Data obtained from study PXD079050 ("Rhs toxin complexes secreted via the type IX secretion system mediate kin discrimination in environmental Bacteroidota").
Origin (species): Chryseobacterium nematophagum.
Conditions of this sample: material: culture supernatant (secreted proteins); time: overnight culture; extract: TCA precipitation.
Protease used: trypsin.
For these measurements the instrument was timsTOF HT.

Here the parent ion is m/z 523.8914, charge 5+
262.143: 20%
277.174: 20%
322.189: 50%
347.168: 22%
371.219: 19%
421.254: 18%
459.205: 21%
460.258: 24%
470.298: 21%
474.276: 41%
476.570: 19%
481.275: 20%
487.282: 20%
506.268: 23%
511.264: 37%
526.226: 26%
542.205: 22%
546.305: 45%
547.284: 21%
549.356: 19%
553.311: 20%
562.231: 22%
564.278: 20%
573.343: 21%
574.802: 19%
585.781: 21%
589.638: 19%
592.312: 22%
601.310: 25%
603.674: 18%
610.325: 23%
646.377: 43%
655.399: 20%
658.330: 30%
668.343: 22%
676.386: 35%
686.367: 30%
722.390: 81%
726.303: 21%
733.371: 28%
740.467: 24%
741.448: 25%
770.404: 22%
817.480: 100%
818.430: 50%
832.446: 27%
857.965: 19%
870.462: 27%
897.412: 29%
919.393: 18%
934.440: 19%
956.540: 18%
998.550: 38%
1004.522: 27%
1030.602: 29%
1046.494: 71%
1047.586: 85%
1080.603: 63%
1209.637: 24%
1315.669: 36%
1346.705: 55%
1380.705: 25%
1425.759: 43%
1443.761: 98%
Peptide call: MKITVQSIGLTPHEPLESHIEKK [probable]
Mods: none; Molecular formula: C116H195N31O35S; Bond coverage: 10 of 22; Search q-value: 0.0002; From protein: Ribosome-associated translation inhibitor RaiA (D1631_17150, A0A3M7L9B3); Residues: 1-23; Species: Chryseobacterium nematophagum; Measured neutral mass: 2614.421 Da; Stretches of unproven order: M1-T4, Q6-I8, L10-T11, P15-L16, S18-K23
Ions assigned:
262.143: 20% (n/a)
277.174: 20% (n/a)
322.189: 50% (n/a)
347.168: 22% (n/a)
371.219: 19% (y6++)
421.254: 18% (n/a)
459.205: 21% (n/a)
460.258: 24% (n/a)
470.298: 21% (n/a)
474.276: 41% (b4)
476.570: 19% (n/a)
481.275: 20% (n/a)
487.282: 20% (n/a)
506.268: 23% (n/a)
511.264: 37% (n/a)
526.226: 26% (n/a)
542.205: 22% (n/a)
546.305: 45% (n/a)
547.284: 21% (n/a)
549.356: 19% (n/a)
553.311: 20% (y14+++)
562.231: 22% (n/a)
564.278: 20% (int PLESH)
573.343: 21% (b5)
574.802: 19% (n/a)
585.781: 21% (n/a)
589.638: 19% (n/a)
592.312: 22% (n/a)
601.310: 25% (n/a)
603.674: 18% (n/a)
610.325: 23% (n/a)
646.377: 43% (n/a)
655.399: 20% (n/a)
658.330: 30% (n/a)
668.343: 22% (n/a)
676.386: 35% (n/a)
686.367: 30% (n/a)
722.390: 81% (y12++)
726.303: 21% (n/a)
733.371: 28% (n/a)
740.467: 24% (n/a)
741.448: 25% (n/a)
770.404: 22% (n/a)
817.480: 100% (n/a)
818.430: 50% (n/a)
832.446: 27% (n/a)
857.965: 19% (y15++)
870.462: 27% (y7)
897.412: 29% (n/a)
919.393: 18% (n/a)
934.440: 19% (n/a)
956.540: 18% (n/a)
998.550: 38% (n/a)
1004.522: 27% (n/a)
1030.602: 29% (n/a)
1046.494: 71% (n/a)
1047.586: 85% (n/a)
1080.603: 63% (y9)
1209.637: 24% (y10)
1315.669: 36% (n/a)
1346.705: 55% (y11)
1380.705: 25% (n/a)
1425.759: 43% (y12-H2O)
1443.761: 98% (y12)